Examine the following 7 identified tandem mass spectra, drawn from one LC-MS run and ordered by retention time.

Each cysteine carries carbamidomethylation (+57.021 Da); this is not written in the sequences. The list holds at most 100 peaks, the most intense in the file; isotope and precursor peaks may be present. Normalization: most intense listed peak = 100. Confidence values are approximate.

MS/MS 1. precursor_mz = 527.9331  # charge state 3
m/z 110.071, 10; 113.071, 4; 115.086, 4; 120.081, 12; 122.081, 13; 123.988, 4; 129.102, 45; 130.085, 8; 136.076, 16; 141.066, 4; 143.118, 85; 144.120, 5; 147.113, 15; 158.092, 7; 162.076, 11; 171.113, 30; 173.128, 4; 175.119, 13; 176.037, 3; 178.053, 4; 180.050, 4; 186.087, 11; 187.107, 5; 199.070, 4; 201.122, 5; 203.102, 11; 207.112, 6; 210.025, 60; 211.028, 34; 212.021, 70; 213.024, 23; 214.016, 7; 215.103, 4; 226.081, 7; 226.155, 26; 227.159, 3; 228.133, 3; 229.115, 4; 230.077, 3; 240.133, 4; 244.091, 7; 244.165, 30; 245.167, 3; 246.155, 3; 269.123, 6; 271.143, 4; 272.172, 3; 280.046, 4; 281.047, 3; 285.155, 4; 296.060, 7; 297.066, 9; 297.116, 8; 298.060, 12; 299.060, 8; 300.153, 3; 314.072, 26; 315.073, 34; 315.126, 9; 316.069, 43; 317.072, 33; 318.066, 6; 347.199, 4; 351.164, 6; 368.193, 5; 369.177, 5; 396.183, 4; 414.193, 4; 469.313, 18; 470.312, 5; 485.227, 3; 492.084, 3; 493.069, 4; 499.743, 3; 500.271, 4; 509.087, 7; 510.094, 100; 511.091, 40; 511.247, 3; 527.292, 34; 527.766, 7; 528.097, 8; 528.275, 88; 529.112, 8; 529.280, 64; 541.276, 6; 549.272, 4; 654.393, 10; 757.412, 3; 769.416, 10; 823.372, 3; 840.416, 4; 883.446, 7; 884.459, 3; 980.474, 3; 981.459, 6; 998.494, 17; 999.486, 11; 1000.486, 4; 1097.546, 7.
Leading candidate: AVENAVDNN(deam)GQPKPK, 99%
Chemical formula: C66H108N20O25; Monoisotopic mass: 1580.7794 Da; Precursor error: -1.2 ppm; Share of listed intensity explained: 27%; Backbone bonds with an ion: 11 of 14
Labelled peaks: a2 143.118, y1-H2O 129.102, b2 171.113, y2 244.165, y2-H2O 226.155, y4 469.313, y9 998.494, y1 147.113, y7 769.416, y6 654.393, internal ENA 315.126, internal ENA-H2O 297.116, y1-NH3 130.085, y10 1097.546, y8 883.446, y9-NH3 981.459, a2 M+1 144.120, y4 M+1 470.312, y10²⁺ 549.272, internal NAV 285.155, b4-H2O 396.183, b4 414.193, b5 485.227, y2 M+1 245.167, b3 300.153, y2-H2O M+1 227.159, y9²⁺ 499.743, y9-H2O 980.474

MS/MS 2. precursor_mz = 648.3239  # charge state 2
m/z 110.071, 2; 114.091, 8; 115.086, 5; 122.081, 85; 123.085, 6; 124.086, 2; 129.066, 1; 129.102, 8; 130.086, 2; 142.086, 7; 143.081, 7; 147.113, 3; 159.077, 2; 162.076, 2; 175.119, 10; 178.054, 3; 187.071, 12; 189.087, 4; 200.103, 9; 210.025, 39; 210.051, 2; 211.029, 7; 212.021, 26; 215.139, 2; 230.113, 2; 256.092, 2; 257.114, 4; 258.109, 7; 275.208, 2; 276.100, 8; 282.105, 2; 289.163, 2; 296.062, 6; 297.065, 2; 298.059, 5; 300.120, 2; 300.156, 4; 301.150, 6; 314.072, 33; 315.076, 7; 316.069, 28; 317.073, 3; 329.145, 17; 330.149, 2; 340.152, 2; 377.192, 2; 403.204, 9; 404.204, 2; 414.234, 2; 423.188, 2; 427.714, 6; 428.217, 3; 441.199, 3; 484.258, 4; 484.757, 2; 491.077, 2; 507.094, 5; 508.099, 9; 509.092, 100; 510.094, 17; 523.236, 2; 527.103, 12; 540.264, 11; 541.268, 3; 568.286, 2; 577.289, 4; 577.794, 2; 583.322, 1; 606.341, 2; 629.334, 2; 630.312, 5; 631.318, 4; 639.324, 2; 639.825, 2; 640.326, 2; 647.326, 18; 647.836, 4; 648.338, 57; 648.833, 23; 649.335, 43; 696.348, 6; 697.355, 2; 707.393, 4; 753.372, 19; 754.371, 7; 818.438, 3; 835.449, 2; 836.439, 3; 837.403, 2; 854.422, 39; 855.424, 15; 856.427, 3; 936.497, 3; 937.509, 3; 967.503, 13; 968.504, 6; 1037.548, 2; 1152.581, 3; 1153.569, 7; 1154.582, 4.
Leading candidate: AAGEITGGVHGGNR, 99%
Chemical formula: C52H86N20O19; Monoisotopic mass: 1294.6378 Da; Precursor error: -3.5 ppm; Share of listed intensity explained: 27%; Backbone bonds with an ion: 11 of 13
Labelled peaks: y9 854.422, y8 753.372, b4 329.145, y9 M+1 855.424, y10 967.503, y5 540.264, y1 175.119, y4 403.204, b3 200.103, b2 143.081, internal AGE 258.109, y12 1153.569, y8 M+1 754.371, y10 M+1 968.504, a4 301.150, y9²⁺ 427.714, y7 696.348, a2 115.086, y12²⁺ 577.289, y12 M+1 1154.582, y10²⁺ 484.258, internal GEI 300.156, y9 M+2 856.427, y9²⁺ M+1 428.217, y5 M+1 541.268, y9-NH3 837.403, y2 289.163, y10²⁺ M+1 484.757, y6 639.324, b4 M+1 330.149, y8²⁺ 377.192, y12-H2O²⁺ 568.286, y12²⁺ M+1 577.794, y7 M+1 697.355, y5-NH3 523.236, H immonium 110.071, y4 M+1 404.204

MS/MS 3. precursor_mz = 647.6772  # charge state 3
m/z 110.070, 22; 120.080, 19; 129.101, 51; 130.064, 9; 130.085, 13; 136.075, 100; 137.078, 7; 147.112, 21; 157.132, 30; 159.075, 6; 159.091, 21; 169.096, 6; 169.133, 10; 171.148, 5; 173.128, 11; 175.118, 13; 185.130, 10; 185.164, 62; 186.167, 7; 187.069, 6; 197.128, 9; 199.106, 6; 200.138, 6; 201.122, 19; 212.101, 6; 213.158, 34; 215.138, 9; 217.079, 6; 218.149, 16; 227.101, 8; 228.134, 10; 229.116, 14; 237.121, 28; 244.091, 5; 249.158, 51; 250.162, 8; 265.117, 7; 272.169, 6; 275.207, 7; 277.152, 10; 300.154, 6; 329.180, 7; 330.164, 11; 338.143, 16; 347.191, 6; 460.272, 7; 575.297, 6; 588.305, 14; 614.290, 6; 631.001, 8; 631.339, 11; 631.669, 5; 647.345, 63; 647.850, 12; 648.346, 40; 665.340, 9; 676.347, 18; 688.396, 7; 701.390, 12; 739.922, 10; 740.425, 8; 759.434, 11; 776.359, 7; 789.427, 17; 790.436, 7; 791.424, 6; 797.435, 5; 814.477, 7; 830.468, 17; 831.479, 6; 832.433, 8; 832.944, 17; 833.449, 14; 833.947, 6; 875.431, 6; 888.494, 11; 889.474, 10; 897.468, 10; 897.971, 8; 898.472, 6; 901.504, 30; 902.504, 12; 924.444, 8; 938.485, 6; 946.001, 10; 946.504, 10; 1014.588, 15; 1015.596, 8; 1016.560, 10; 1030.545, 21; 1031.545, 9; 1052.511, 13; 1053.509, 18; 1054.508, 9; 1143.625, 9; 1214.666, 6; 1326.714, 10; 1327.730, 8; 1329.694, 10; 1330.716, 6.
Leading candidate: YIAEHPNVQVITDIEAK with an M+1 precursor, 99%
Chemical formula: C87H138N22O28; Monoisotopic mass: 1939.0051 Da; Share of listed intensity explained: 39%; Backbone bonds with an ion: 11 of 16
Labelled peaks: Y immonium 136.075, a2 249.158, y1-H2O 129.101, H immonium 110.070, y1 147.112, y2-NH3 201.122, y6 676.347, b9 M+1 1053.509, y7 789.427, y2 218.149, internal AEH 338.143, b9 1052.511, y1-NH3 130.085, y8 888.494, y3-NH3 330.164, y12 1326.714, b2 277.152, b16²⁺ 897.468, y9 1016.560, b9 M+2 1054.508, a2 M+1 250.162, b16²⁺ M+1 897.971, b8 924.444, y15²⁺ 832.433, y4 460.272, y3-H2O 329.180, Y immonium M+1 137.078, y7 M+1 790.436, b16²⁺ M+2 898.472, y2-H2O 200.138, b5 614.290, y5 575.297, y3 347.191

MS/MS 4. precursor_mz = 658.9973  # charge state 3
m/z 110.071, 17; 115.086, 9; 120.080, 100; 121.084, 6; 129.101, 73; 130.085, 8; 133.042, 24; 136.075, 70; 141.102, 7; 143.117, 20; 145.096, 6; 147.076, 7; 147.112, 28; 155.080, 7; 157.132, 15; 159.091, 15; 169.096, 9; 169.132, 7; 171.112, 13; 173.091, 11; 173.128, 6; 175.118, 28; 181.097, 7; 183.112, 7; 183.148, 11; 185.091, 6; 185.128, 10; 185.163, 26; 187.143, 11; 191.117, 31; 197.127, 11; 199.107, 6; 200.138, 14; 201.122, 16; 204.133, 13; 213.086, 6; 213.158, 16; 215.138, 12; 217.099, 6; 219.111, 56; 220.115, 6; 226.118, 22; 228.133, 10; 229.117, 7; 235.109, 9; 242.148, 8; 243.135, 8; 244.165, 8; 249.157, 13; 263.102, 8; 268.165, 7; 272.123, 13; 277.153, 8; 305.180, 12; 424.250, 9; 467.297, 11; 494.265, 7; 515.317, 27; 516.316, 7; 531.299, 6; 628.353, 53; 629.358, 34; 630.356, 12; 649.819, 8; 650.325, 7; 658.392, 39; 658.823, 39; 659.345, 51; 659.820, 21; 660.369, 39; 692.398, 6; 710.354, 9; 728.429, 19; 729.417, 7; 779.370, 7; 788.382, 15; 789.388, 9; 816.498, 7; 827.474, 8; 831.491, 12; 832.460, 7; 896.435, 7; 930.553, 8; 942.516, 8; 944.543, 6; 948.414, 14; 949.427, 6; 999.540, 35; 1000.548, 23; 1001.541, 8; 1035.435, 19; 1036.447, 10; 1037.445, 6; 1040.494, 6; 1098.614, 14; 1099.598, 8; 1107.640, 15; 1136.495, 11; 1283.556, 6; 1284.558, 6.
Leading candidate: AKGPLPQFTSCCPAWVR, 99%
Chemical formula: C88H135N25O23S2; Monoisotopic mass: 1973.9604 Da; Precursor error: +4.9 ppm; Share of listed intensity explained: 27%; Backbone bonds with an ion: 10 of 16
Labelled peaks: b3-H2O²⁺ 120.080, y5 628.353, y5 M+1 629.358, y1 175.118, C(cam) immonium 133.042, y8 1035.435, y6 788.382, W immonium 159.091, b2 200.138, y7 948.414, y5 M+2 630.356, b5 467.297, y9 1136.495, y8 M+1 1036.447, y6 M+1 789.388, b4-NH3²⁺ 169.096, internal GPL 268.165, b2-NH3 183.112, y8 M+2 1037.445, b7 692.398, y10 M+1 1284.558, y4 531.299, y10 1283.556

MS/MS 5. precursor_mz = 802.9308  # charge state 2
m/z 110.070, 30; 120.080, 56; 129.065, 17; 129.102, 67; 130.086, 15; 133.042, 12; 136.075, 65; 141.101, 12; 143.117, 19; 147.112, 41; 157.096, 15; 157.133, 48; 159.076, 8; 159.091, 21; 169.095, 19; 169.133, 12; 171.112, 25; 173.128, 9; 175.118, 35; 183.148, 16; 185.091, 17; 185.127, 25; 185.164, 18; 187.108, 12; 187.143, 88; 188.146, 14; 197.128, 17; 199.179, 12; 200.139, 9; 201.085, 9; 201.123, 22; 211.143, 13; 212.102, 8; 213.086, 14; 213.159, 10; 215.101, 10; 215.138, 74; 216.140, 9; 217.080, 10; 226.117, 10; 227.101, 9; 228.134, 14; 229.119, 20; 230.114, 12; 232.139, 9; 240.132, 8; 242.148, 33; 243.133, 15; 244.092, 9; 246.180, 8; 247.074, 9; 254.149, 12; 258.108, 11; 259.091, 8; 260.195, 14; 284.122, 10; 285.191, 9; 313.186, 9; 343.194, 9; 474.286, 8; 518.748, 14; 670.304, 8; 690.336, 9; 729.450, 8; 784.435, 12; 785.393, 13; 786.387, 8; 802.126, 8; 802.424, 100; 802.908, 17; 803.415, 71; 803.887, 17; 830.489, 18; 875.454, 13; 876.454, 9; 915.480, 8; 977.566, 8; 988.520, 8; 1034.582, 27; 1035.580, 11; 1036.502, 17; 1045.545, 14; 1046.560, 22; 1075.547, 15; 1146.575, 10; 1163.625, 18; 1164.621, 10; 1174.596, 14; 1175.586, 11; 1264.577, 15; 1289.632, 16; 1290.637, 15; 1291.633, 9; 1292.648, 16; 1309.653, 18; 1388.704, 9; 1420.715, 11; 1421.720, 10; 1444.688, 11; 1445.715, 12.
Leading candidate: AIGAEEGFTGVVDLVK, 99%
Chemical formula: C72H117N17O24; Monoisotopic mass: 1603.8457 Da; Precursor error: +0.8 ppm; Share of listed intensity explained: 26%; Backbone bonds with an ion: 11 of 15
Labelled peaks: y1-H2O 129.102, F immonium 120.080, a2 157.133, y1 147.112, b3 242.148, y10 1034.582, b2 185.127, y11 1163.625, y8 830.489, y12 1292.648, y1-NH3 130.086, y10 M+1 1035.580, internal GAE 258.108, y14 1420.715, y14 M+1 1421.720, y11 M+1 1164.621, y11-NH3 1146.575, a4 285.191, b4 313.186, y2 246.180, y4 474.286, y7 729.450, y9 977.566

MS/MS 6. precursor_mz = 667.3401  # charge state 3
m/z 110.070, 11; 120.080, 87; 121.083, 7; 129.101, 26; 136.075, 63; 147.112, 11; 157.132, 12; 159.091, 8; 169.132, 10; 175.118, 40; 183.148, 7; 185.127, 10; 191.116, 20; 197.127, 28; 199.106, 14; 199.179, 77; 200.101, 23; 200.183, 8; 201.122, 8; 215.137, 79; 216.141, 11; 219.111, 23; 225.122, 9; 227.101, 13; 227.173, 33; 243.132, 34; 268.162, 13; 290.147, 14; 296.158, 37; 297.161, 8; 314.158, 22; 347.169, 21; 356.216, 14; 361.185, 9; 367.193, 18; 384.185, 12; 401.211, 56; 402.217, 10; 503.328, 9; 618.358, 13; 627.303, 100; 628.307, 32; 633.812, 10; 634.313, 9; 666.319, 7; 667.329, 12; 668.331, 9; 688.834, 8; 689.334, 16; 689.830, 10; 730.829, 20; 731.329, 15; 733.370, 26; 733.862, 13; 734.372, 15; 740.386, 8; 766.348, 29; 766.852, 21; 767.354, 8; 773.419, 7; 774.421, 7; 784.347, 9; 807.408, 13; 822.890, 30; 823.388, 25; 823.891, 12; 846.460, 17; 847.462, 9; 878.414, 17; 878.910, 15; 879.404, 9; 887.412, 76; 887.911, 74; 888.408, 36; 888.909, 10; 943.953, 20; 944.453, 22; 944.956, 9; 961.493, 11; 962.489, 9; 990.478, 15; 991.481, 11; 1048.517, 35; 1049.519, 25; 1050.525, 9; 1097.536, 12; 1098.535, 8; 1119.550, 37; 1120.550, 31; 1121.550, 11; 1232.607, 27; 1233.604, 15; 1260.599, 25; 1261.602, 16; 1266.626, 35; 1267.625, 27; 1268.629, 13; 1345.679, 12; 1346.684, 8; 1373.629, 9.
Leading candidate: ELAAFAQFASDLDDVTRK with an M+3 precursor, 99%
Chemical formula: C88H137N23O30; Monoisotopic mass: 1995.9902 Da; Share of listed intensity explained: 36%; Backbone bonds with an ion: 10 of 17
Labelled peaks: F immonium 120.080, a2 215.137, y10 1119.550, b3-H2O 296.158, y9 1048.517, y11 1266.626, b2 243.132, y10 M+1 1120.550, y11 M+1 1267.625, y1-H2O 129.101, y6 733.370, y9 M+1 1049.519, internal FAQ 347.169, y6²⁺ 367.193, y7 846.460, y12-NH3²⁺ 689.334, y6 M+1 734.372, internal AAF 290.147, y5 618.358, y11 M+2 1268.629, y1 147.112, y8 961.493, y10 M+2 1121.550, a2 M+1 216.141, y12-NH3²⁺ M+1 689.830, y11²⁺ 633.812, y9 M+2 1050.525, internal AAFA 361.185, b2-H2O 225.122, y4 503.328, y7 M+1 847.462, y11²⁺ M+1 634.313, y8 M+1 962.489, b3-H2O M+1 297.161, y12-H2O²⁺ 688.834, F immonium M+1 121.083

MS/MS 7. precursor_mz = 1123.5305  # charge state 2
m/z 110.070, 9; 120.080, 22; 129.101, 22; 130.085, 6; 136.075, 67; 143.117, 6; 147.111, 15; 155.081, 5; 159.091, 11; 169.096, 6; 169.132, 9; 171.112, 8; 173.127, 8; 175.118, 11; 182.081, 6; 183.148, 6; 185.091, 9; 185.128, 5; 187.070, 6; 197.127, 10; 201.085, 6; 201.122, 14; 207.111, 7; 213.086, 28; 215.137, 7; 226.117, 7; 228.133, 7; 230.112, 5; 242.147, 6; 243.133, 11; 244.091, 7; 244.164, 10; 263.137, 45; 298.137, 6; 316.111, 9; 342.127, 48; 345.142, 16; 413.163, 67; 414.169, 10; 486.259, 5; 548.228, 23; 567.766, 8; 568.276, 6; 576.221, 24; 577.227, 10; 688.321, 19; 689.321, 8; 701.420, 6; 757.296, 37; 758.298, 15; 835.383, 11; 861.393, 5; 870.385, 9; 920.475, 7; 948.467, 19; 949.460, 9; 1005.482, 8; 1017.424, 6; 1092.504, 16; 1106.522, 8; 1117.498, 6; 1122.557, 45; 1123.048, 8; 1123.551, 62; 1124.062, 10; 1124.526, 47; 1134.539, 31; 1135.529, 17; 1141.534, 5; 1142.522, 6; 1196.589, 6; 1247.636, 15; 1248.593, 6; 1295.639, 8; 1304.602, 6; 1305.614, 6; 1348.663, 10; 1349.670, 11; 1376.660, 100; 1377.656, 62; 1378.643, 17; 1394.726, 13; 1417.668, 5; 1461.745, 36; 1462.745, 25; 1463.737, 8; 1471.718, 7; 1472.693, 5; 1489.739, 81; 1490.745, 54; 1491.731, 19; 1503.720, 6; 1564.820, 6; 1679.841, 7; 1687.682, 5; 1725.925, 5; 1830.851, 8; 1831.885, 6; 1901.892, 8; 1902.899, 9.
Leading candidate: SRIESDFLGELEIPDEAYY, 99%
Chemical formula: C101H148N22O36; Monoisotopic mass: 2245.0427 Da; Precursor error: +1.7 ppm; Share of listed intensity explained: 56%; Backbone bonds with an ion: 12 of 18
Labelled peaks: b12 1376.660, b13 1489.739, internal PDEA 413.163, Y immonium 136.075, b12 M+1 1377.656, b13 M+1 1490.745, internal PDE 342.127, y6 757.296, a13 1461.745, b10 1134.539, a13 M+1 1462.745, internal PDEAY 576.221, F immonium 120.080, b6 688.321, b8 948.467, y2 345.142, b11 1247.636, y6 M+1 758.298, b7 835.383, a12 M+1 1349.670, internal PDEAY M+1 577.227, a12 1348.663, internal PDEA M+1 414.169, internal DEA 316.111, b17 M+1 1902.899, y7 870.385, b16 1830.851, b6 M+1 689.321, b9 1005.482, a13 M+2 1463.737, b10²⁺ 567.766, b17 1901.892, b13-H2O 1471.718, a8 920.475, y1 182.081, b10-NH3 1117.498, b4 486.259, b13-NH3 1472.693

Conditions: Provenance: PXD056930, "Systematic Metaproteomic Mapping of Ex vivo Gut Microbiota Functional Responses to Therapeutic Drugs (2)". The sample: organism: human gut metagenome; material: feces (ex vivo cultured gut microbiota). Digest: trypsin. Spectra were acquired by HCD fragmentation; the instrument was Orbitrap Exploris 480.